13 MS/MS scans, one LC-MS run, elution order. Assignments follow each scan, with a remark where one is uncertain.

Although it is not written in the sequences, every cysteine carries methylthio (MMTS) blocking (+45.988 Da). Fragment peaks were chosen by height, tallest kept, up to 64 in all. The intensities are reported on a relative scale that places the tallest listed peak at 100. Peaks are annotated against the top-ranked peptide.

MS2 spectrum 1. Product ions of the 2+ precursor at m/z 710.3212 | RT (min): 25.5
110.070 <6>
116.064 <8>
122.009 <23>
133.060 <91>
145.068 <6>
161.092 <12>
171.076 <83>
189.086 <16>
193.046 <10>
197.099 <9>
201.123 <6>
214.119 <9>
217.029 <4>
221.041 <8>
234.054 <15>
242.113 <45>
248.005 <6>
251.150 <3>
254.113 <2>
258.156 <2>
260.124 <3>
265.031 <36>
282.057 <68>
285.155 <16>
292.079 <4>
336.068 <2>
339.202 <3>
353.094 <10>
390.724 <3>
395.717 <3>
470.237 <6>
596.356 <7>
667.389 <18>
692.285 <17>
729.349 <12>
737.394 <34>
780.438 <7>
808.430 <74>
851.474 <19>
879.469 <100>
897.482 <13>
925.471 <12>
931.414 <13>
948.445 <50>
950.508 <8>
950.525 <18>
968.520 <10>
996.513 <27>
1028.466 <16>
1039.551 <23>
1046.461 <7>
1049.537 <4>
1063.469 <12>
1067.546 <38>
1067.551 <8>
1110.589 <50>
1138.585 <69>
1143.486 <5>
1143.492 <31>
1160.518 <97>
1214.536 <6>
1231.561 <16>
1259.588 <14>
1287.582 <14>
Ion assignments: [(133.060, "y1"), (161.092, "a2"), (171.076, "b2-H2O"), (189.086, "b2"), (193.046, "int. AC-CO"), (214.119, "int. AAA"), (221.041, "int. AC"), (242.113, "b3-H2O"), (258.156, "int. TR"), (260.124, "b3"), (265.031, "y2-NH3"), (282.057, "y2"), (292.079, "int. AAC"), (336.068, "y3-NH3"), (339.202, "int. PVAA"), (353.094, "y3"), (470.237, "int. PDTR"), (729.349, "b7"), (897.482, "a9"), (925.471, "b9"), (931.414, "y9-NH3"), (948.445, "y9"), (968.520, "a10"), (996.513, "b10"), (1039.551, "a11"), (1049.537, "b11-H2O"), (1063.469, "y10"), (1067.546, "b11"), (1110.589, "a12"), (1138.585, "b12"), (1143.492, "y11-NH3"), (1160.518, "y11"), (1214.536, "y12-NH3"), (1231.561, "y12"), (1259.588, "a13"), (1287.582, "b13")]
Best match: STAPDTRPVAAACN [firm, 99%]
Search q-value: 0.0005
Source protein: Vitellogenin-like (AOXY_G13922, A0AAD8G1Q3)
Peptide ends: one end was not made by the enzyme

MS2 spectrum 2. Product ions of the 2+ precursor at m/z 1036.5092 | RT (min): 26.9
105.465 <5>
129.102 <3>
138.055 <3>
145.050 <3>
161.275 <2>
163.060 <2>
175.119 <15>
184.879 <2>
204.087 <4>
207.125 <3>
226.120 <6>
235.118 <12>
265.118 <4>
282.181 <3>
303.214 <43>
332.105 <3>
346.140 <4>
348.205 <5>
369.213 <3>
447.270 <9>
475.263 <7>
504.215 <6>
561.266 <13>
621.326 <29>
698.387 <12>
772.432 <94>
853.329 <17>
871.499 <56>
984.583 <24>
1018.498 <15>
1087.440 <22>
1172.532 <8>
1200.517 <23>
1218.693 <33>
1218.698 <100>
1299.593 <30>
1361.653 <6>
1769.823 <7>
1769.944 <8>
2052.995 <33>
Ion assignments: [(175.119, "y1"), (207.125, "int. PH-CO"), (235.118, "int. PH"), (265.118, "a2"), (303.214, "y2"), (346.140, "b3-H2O"), (348.205, "int. PHI"), (447.270, "int. PHIV"), (475.263, "y4"), (504.215, "b5-H2O"), (772.432, "y7"), (853.329, "b8"), (871.499, "y8"), (984.583, "y9"), (1087.440, "b10"), (1200.517, "b11"), (1218.693, "y11"), (1299.593, "b12")]
Best match: EYAGTSEDPHIVPSIGDKR isolated at M+1 [tentative, 45%] or EYAGTSEDPHLVPSIGDKR isolated at M+1 [tentative, 45%]

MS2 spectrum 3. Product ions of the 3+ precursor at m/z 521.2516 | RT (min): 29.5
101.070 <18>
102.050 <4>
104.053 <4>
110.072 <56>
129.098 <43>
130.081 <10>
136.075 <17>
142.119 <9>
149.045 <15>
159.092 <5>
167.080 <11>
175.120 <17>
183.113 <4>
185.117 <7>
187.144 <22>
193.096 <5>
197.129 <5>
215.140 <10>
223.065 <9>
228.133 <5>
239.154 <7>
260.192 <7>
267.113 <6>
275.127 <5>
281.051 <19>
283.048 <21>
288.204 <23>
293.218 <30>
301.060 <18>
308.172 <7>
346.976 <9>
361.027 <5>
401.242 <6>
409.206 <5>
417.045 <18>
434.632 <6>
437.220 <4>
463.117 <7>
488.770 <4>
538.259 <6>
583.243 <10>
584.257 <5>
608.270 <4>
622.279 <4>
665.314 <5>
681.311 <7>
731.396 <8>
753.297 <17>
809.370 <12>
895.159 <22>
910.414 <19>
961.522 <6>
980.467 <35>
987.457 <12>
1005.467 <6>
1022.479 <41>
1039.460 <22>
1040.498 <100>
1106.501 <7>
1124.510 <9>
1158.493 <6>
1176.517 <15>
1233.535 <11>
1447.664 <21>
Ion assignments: [(101.070, "immonium Q"), (110.072, "immonium H"), (187.144, "a2"), (197.129, "b2-H2O"), (215.140, "b2"), (308.172, "int. LGH"), (608.270, "y12-H2O^2"), (665.314, "y6"), (809.370, "y8"), (910.414, "y9"), (1039.460, "y10"), (1158.493, "y11-H2O"), (1176.517, "y11"), (1233.535, "y12"), (1447.664, "y14")]
Best match: ITLGHETGSGAQCLK isolated at M+1 [good, 90%]
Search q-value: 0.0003

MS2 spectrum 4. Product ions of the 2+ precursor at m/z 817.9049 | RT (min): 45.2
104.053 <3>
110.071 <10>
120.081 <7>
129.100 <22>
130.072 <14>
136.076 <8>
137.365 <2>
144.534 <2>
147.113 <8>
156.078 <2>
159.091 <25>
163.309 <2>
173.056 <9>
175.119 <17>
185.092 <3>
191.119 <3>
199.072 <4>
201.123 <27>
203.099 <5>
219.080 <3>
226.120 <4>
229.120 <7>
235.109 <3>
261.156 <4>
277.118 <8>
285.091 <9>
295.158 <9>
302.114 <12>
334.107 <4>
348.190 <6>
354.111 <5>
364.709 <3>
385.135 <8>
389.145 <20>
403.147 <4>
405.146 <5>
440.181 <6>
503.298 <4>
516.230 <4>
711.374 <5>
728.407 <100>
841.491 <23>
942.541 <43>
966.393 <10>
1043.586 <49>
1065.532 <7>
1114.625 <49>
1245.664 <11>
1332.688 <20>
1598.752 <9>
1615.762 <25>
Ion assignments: [(104.053, "immonium M"), (159.091, "immonium W"), (175.119, "y1"), (201.123, "int. TV"), (219.080, "int. SM"), (226.120, "int. PQ"), (302.114, "b2"), (334.107, "int. DSM"), (389.145, "b3"), (405.146, "int. DSMA"), (503.298, "y4"), (711.374, "y6-NH3"), (728.407, "y6"), (841.491, "y7"), (942.541, "y8"), (1043.586, "y9"), (1114.625, "y10"), (1245.664, "y11"), (1332.688, "y12")]
Best match: WDSMATTLPQTVQR isolated at M+1 [firm, 99%]
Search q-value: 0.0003

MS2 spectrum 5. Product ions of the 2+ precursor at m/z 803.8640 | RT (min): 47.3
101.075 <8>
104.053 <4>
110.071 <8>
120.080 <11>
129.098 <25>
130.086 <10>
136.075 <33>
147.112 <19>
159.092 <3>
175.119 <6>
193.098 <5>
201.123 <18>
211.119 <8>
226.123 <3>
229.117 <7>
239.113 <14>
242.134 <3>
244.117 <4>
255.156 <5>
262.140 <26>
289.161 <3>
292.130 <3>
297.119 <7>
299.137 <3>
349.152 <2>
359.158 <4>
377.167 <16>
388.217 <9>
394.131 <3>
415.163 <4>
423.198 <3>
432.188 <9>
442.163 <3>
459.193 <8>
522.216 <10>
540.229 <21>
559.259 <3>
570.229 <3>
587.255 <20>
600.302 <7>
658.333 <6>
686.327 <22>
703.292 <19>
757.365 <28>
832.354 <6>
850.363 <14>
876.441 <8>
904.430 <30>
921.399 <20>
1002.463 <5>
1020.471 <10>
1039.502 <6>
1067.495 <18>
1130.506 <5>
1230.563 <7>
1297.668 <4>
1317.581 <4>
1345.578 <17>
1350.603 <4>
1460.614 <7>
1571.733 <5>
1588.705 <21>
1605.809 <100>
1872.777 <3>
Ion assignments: -
Best match: none found

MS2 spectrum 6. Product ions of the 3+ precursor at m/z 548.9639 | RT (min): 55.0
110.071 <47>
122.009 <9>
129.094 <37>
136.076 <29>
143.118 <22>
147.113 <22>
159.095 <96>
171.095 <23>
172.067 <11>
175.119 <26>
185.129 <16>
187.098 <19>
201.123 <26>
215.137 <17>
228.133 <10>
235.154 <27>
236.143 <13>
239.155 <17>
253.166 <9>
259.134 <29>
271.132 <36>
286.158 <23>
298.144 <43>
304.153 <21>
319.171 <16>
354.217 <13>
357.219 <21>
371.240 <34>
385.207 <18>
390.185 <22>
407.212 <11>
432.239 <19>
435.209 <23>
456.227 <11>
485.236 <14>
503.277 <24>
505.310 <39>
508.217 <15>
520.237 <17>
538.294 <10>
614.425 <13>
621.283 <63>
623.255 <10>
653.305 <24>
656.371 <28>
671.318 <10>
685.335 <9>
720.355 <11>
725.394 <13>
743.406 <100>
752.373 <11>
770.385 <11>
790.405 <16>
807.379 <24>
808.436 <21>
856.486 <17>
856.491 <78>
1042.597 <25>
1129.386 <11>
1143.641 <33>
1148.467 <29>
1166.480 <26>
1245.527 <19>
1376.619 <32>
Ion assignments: [(110.071, "immonium H"), (147.113, "y1"), (159.095, "immonium W"), (298.144, "b3-NH3"), (656.371, "y6"), (671.318, "b6-H2O"), (725.394, "y7-H2O"), (743.406, "y7"), (770.385, "b7-H2O"), (856.491, "y8"), (1042.597, "y10"), (1143.641, "y11")]
Best match: QSVWTSVISSHLATK isolated at M+1 [good, 90%]
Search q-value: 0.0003

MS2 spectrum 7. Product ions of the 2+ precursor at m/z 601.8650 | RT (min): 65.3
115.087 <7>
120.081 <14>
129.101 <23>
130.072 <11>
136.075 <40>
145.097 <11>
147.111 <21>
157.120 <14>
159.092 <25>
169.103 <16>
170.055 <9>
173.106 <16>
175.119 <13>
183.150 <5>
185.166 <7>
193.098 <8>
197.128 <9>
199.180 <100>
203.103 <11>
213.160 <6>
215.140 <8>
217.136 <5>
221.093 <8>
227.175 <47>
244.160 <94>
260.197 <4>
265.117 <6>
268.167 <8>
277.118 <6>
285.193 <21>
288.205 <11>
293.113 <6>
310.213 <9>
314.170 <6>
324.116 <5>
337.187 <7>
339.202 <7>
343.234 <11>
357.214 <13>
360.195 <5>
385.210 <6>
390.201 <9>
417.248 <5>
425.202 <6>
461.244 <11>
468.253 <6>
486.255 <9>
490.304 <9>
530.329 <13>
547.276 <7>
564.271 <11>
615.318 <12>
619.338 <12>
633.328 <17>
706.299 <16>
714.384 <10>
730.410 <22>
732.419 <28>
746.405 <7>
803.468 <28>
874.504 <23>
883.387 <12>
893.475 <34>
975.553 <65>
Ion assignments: [(120.081, "immonium F"), (129.101, "y1-H2O"), (147.111, "y1"), (199.180, "a2"), (227.175, "b2"), (310.213, "b3-H2O"), (314.170, "int. ALE"), (343.234, "y3"), (357.214, "int. LTAA"), (385.210, "int. AALE"), (390.201, "int. LEF"), (490.304, "y4"), (619.338, "y5"), (732.419, "y6"), (803.468, "y7"), (874.504, "y8"), (975.553, "y9")]
Best match: ILTAALEFVPK isolated at M+1 [firm, 99%]
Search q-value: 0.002

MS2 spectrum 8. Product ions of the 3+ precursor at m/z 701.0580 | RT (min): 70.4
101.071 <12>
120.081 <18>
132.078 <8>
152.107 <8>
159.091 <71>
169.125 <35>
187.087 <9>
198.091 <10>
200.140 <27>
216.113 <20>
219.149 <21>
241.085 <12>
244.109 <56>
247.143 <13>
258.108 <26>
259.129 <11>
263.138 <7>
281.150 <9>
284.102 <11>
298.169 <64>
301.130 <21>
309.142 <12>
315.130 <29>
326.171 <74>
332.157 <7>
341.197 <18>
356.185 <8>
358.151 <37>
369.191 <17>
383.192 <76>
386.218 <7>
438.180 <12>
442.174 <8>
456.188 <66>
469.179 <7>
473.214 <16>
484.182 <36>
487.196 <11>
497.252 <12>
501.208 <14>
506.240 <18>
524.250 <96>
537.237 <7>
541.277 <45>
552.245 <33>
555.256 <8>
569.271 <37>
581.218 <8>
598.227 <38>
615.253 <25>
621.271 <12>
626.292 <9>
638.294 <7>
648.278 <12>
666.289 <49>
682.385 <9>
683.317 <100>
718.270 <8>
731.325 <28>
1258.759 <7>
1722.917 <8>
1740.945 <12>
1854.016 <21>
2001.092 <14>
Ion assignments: [(120.081, "immonium F"), (219.149, "a2"), (247.143, "b2"), (1258.759, "y11"), (1722.917, "y15-H2O"), (1740.945, "y15"), (1854.016, "y16"), (2001.092, "y17")]
Best match: VFIESEHSVDLLLETLKK isolated at M+1 [speculative, 30%]

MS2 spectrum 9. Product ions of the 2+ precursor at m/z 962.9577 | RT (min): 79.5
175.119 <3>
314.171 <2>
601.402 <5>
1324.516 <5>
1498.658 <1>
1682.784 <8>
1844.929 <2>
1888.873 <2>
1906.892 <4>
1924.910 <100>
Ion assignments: [(175.119, "y1"), (314.171, "b3"), (601.402, "y5"), (1324.516, "b11"), (1498.658, "y12"), (1682.784, "y14"), (1924.910, "precursor")]
Best match: LEALPCQQEEDLLSLR with a sodium ion in place of a proton (+21.982 Da) (unlocalised) [tentative, 40%]

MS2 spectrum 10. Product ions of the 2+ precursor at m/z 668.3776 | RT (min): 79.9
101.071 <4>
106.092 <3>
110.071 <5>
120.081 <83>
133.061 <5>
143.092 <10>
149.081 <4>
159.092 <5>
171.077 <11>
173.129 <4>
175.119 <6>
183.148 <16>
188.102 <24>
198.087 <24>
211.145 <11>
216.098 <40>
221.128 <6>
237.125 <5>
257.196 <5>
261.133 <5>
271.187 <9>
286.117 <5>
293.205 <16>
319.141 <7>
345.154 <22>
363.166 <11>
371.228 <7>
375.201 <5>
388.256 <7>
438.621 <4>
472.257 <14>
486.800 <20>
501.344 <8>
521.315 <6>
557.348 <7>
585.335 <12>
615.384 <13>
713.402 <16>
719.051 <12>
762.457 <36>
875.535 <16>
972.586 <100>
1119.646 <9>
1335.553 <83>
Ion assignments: [(101.071, "immonium Q"), (120.081, "immonium F"), (183.148, "int. PL-CO"), (188.102, "a2"), (198.087, "b2-H2O"), (211.145, "int. PL"), (216.098, "b2"), (345.154, "b3-H2O"), (363.166, "b3"), (371.228, "y3-NH3"), (375.201, "int. LFN"), (388.256, "y3"), (472.257, "int. PLFN"), (486.800, "y8^2"), (501.344, "y4"), (615.384, "y5"), (713.402, "int. PLFNIQ"), (762.457, "y6"), (875.535, "y7"), (972.586, "y8"), (1119.646, "y9")]
Best match: NTFPLFNIQLK isolated at M+1 [firm, 99%]
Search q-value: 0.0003
Source protein: Mucin-6 (EOD39_8227, A0A444U4I6)

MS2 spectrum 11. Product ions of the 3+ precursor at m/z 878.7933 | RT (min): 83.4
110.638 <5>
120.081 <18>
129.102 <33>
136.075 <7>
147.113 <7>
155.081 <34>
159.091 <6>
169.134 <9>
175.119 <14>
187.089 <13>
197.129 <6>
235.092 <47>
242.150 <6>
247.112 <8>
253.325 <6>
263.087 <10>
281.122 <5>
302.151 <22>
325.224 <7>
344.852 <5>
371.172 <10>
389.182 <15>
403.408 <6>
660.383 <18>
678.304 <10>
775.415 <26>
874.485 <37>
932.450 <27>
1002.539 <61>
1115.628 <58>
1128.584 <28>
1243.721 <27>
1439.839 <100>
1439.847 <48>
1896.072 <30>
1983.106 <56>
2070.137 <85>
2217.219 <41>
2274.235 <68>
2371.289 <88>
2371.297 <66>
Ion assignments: [(120.081, "immonium F"), (155.081, "int. PG"), (169.134, "int. PV-CO"), (175.119, "y1"), (197.129, "int. PV"), (235.092, "a2"), (242.150, "int. QL"), (263.087, "b2"), (302.151, "int. PGF"), (325.224, "int. PVK"), (389.182, "int. PGFS"), (660.383, "y6"), (775.415, "y7"), (874.485, "y8"), (1002.539, "y9"), (1115.628, "y10"), (1243.721, "y11"), (1439.839, "y13"), (1896.072, "y18"), (1983.106, "y19"), (2070.137, "y20"), (2217.219, "y21"), (2274.235, "y22"), (2371.289, "y23")]
Best match: CLPGFSSGASQLPVKIQVDAVMALR isolated at M+1 [firm, 99%]
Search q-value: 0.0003

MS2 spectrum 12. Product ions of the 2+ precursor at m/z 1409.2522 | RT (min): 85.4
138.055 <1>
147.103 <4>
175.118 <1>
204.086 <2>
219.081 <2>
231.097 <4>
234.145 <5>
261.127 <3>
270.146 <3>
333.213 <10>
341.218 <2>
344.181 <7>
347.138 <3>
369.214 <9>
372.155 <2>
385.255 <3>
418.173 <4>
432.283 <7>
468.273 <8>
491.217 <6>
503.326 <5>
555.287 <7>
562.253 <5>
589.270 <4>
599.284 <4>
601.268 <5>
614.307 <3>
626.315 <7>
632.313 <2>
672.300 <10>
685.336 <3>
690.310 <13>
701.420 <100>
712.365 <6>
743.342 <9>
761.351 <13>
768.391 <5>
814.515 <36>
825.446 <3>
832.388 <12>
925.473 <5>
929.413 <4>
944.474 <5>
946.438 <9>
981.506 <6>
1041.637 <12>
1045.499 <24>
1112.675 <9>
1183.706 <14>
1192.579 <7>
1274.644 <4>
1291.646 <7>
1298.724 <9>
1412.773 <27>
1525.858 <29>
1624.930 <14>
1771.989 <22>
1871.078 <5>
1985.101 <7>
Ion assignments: [(219.081, "int. M[+15.9949]A"), (231.097, "b2"), (234.145, "y2"), (261.127, "int. LM[+15.9949]"), (270.146, "int. PTA"), (333.213, "y3"), (341.218, "int. NIL"), (344.181, "b3"), (347.138, "int. M[+15.9949]AGA"), (369.214, "int. PTAV"), (372.155, "int. NDAA"), (432.283, "y4"), (491.217, "b4"), (503.326, "y5"), (562.253, "b5"), (601.268, "b6-H2O"), (626.315, "b7-CH4SO"), (672.300, "b7-H2O"), (690.310, "b7"), (701.420, "y7"), (743.342, "b8-H2O"), (761.351, "b8"), (768.391, "b9-CH4SO"), (814.515, "y8"), (832.388, "b9"), (929.413, "b10-NH3"), (946.438, "b10"), (981.506, "b11-CH4SO"), (1041.637, "y10"), (1045.499, "b11"), (1112.675, "y11"), (1183.706, "y12"), (1192.579, "b12"), (1291.646, "b13"), (1298.724, "y13"), (1412.773, "y14"), (1525.858, "y15"), (1624.930, "y16"), (1771.989, "y17"), (1871.078, "y18"), (1985.101, "y19")]
Best match: TELM[+15.9949]AGAAANVFVINDAANILPTAVVSK isolated at M+1 [firm, 99%]
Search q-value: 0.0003
Source protein: Vitellogenin-like (AOXY_G13922, A0AAD8G1Q3)

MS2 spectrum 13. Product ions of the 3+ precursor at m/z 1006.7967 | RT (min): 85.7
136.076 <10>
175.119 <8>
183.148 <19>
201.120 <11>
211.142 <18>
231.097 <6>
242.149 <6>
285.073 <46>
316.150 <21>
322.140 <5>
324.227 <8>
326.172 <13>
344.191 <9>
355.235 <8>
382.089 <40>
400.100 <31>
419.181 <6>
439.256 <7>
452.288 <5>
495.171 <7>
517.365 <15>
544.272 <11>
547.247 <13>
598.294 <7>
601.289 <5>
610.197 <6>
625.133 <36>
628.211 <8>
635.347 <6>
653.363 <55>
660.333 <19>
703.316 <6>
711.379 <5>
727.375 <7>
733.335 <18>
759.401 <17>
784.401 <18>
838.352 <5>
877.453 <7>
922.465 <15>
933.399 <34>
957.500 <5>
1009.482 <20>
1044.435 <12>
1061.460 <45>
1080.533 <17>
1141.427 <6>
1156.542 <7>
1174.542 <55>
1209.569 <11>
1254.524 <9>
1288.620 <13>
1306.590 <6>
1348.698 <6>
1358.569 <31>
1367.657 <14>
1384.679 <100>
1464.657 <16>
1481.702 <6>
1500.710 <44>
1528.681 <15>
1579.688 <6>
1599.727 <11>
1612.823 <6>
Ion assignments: [(136.076, "immonium Y"), (175.119, "y1"), (242.149, "int. GIA"), (322.140, "int. ASY"), (355.235, "int. IAGI"), (419.181, "y3"), (544.272, "b5"), (547.247, "y4"), (660.333, "y5"), (759.401, "y6"), (877.453, "b8"), (922.465, "y7"), (1009.482, "y8"), (1080.533, "y9"), (1156.542, "y21^2"), (1209.569, "y10"), (1306.590, "b12"), (1358.569, "y11"), (1528.681, "y13"), (1599.727, "y14")]
Best match: TTQNVYGLQEN[+0.9840]GIAGICEASYVIQEDR [good, 85%]
Source protein: Vitellogenin (E1AW13)

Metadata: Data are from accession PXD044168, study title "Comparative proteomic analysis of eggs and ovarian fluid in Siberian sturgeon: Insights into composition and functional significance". Sample: Acipenser baerii. Comparative proteomic study of eggs and ovarian fluid collected from the same five hormonally stimulated Siberian sturgeon females in the spawning season. The aim was to characterise the protein composition of both materials and identify differentially abundant proteins and their functions. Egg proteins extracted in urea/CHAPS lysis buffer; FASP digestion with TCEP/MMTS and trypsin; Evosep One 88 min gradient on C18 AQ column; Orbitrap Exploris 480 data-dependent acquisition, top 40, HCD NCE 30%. For digestion, trypsin was used. Which instrument? Orbitrap Exploris 480.